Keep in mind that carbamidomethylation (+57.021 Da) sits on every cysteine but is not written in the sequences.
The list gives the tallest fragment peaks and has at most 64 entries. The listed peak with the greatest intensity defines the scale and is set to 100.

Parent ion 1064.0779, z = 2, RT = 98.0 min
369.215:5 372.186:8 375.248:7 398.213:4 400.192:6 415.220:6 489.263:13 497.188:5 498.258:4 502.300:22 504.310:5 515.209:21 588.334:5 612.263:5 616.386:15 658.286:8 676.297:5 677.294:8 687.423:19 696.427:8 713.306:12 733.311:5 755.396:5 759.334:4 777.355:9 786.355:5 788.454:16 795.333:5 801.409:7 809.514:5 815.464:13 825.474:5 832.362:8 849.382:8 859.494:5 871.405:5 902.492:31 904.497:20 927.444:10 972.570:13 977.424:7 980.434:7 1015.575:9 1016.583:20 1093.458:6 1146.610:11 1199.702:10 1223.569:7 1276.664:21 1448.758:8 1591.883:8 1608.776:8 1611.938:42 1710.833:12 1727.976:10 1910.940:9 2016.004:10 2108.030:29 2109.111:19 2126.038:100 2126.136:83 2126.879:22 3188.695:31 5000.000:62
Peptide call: GDNIDPTTLNILASLVDLNK with an M+1 precursor 90%
Monoisotopic mass: 2125.1267 Da
Explained peaks: 489.26 is y4, 515.21 is b5, 588.33 is y5, 612.26 is b6, 713.31 is b7, 788.45 is y7, 859.49 is y8, 927.44 is b9, 972.57 is y9, 1199.70 is y11, 1611.94 is y15, 2126.14 is prec

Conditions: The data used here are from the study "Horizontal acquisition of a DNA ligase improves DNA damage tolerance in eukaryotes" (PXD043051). Sample from Adineta vaga. Sample conditions: material: whole animal soluble protein extract. Digestion of the proteins employed trypsin. Data acquired on timsTOF Pro.